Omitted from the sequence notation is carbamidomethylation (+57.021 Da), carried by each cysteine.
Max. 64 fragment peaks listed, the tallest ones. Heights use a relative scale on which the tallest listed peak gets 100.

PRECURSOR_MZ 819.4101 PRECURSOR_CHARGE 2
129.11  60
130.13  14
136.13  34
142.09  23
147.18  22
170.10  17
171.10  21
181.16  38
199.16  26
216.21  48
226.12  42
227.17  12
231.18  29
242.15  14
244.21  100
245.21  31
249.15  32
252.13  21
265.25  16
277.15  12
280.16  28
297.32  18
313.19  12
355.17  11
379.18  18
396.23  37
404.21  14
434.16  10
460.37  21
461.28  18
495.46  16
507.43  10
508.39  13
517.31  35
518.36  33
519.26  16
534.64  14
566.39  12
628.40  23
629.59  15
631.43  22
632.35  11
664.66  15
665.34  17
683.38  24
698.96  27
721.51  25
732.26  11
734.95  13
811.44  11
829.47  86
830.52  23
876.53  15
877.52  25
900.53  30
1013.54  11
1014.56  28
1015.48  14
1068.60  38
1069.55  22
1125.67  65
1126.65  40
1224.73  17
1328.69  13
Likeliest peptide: TNPTVGPAAPSQGPTDK
Confidence in the match: 99%
PTMs: none
Chemical formula: C69H112N20O26
Theoretical neutral mass: 1636.8057 Da
Precursor mass error: -0.0 ppm
Matched intensity: 46%
Cleavages seen: 10 of 16
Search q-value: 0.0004
Taxon: Rattus norvegicus
Residues whose order the peaks leave open: T1-N2, P7-A8, P10-Q12, P14-D16
Peak assignments: 147.18 (y1 +K), 460.37 (y4 +PTD), 517.31 (y5 +G), 829.47 (y8 +PSQ), 900.53 (y9 +A), 1068.60 (y11 +PA), 1125.67 (y12 +G), 1224.73 (y13 +V), 216.21 (b2 +TN), 313.19 (b3 +P), 129.11 (y1-H2O), 244.21 (y2-H2O), 628.40 (y6-NH3), 199.16 (b2-NH3), 396.23 (b4-H2O), 721.51 (b8-NH3), 830.52 (y8 iso1), 1069.55 (y11 iso1), 1126.65 (y12 iso1)

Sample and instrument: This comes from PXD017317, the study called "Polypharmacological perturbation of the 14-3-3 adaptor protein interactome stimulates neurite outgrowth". Species: Rattus norvegicus. Conditions of this sample: material: cortical neuron lysate; time: 7 days in vitro; extract: GST-14-3-3 epsilon pull-down. Protease for the digest: trypsin. The spectra were recorded on Orbitrap Fusion. MS2 resolution: low (0.5 m/z tolerance).